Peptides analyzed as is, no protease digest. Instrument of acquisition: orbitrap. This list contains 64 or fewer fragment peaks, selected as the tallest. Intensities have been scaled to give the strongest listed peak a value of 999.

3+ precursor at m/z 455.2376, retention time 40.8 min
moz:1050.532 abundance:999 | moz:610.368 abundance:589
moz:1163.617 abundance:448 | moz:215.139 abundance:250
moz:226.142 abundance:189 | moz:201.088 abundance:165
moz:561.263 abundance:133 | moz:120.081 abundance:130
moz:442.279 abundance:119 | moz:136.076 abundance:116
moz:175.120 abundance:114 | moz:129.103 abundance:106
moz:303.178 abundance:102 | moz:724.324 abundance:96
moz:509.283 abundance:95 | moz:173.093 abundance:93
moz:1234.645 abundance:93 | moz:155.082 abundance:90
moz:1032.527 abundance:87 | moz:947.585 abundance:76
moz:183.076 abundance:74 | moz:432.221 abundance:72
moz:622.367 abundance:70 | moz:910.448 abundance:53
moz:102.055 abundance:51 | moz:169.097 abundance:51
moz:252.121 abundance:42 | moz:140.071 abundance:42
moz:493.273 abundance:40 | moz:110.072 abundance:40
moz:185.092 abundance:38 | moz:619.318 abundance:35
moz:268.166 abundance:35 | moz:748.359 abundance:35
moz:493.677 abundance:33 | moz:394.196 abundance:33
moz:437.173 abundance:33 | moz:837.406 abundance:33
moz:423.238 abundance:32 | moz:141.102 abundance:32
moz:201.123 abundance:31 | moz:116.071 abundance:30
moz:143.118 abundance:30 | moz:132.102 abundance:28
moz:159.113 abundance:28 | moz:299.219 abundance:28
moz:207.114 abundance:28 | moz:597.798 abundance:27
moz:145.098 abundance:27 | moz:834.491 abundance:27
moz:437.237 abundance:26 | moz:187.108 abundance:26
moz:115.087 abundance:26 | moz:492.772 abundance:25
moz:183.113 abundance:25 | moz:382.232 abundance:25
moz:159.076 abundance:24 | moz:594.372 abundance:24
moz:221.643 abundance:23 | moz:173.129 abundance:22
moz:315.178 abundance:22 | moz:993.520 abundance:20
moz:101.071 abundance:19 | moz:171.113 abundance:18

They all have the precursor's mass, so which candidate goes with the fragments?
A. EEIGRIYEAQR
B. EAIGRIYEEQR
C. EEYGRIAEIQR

Which one? B, EAIGRIYEEQR. Matching b and y ions: 3 for A, 11 for B and 4 for C.

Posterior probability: 99%
Peaks accounted for:
  101.071 imm(Q)
  102.055 a1
  136.076 imm(Y)
  143.118 int. IG-CO
  171.113 int. IG
  173.093 a2
  175.120 y1
  183.076 b2-H2O
  201.088 b2
  303.178 y2
  432.221 y3
  509.283 b5-H2O
  561.263 y4
  622.367 b6-H2O
  724.324 y5
  837.406 y6
  993.520 y7
  1032.527 y8-H2O
  1050.532 y8
  1163.617 y9
  1234.645 y10